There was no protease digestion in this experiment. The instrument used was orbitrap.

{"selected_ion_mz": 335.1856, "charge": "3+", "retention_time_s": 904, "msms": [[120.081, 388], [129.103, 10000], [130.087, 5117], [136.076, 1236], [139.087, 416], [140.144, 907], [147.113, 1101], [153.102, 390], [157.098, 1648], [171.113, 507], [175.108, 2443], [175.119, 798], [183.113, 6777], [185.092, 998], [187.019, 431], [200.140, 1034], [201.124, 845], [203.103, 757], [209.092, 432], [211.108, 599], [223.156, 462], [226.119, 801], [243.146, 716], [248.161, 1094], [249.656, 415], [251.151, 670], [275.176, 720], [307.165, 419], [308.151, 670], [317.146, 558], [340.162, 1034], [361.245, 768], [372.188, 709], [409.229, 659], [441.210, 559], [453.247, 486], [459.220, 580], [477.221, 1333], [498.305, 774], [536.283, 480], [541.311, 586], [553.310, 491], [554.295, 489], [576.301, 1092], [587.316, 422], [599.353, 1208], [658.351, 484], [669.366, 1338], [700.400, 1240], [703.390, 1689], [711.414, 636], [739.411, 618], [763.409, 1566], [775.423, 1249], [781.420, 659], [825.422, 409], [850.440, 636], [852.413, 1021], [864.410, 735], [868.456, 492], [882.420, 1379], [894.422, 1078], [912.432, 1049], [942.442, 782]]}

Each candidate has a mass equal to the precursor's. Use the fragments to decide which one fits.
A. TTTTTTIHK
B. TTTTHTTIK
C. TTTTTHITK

Best fit: C
The number of matched b and y ions is 6 for A, 5 for B and 8 for C.

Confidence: 0.99
Assigned peaks: y1-H2O+ at 129.103, y1-NH3+ at 130.087, y1+ at 147.113, a2+ at 175.108, b2-H2O+ at 185.092, b2+ at 203.103, y2+ at 248.161, y4++ at 249.656, TTH internal at 340.162, y3+ at 361.245, TTTH internal at 441.210, TTHI internal at 453.247, y4+ at 498.305, y5+ at 599.353, y6+ at 700.400